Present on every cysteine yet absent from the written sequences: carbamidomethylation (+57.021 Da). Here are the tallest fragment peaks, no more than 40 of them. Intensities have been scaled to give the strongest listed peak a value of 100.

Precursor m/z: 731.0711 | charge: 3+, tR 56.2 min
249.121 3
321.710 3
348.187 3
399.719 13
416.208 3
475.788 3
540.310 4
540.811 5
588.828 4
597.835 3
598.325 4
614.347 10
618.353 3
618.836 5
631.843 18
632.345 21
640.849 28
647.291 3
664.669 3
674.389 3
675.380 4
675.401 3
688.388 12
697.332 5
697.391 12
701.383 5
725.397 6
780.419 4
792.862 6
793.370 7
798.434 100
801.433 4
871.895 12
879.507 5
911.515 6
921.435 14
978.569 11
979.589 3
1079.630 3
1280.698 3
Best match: LLNRPLDGVTNSLPSPEQLK
Confidence in the match: fairly confident, 90%
PTMs: none | Calculated monoisotopic mass: 2190.2008 Da | Precursor error: -4.3 ppm | Share of listed intensity explained: 73% | Cleavages seen: 7 of 19 | Organism: Homo sapiens | Neutral mass: 2190.191 Da | Order taken from the database: L1-G8, N11-S12, P16-K20
Annotated peaks: 614.35 is y5 | 701.38 is y6 | 798.43 is y7 | 399.72 is y7++ | 911.52 is y8 | 879.51 is b8 | 978.57 is b9 | 1079.63 is b10 | 540.31 is b10++ | 1280.70 is b12 | 640.85 is b12++ | 697.39 is b13++ | 780.42 is y7-H2O | 598.33 is y11-H2O++ | 588.83 is b11-NH3++ | 631.84 is b12-H2O++ | 632.35 is b12-NH3++ | 688.39 is b13-H2O++ | 725.40 is p-NH3+++

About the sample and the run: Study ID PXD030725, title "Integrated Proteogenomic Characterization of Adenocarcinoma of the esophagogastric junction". organism=Homo sapiens. Proteomic and phosphoproteomic profiling of esophagogastric junction adenocarcinoma tumors and paired normal adjacent tissues from patients. The design supports tumor versus normal adjacent tissue comparisons and comparison of proteomic subtypes among tumors. Recorded for this sample: material: esophagogastric junction tissue. Digestion: trypsin. Source instrument: autoflex.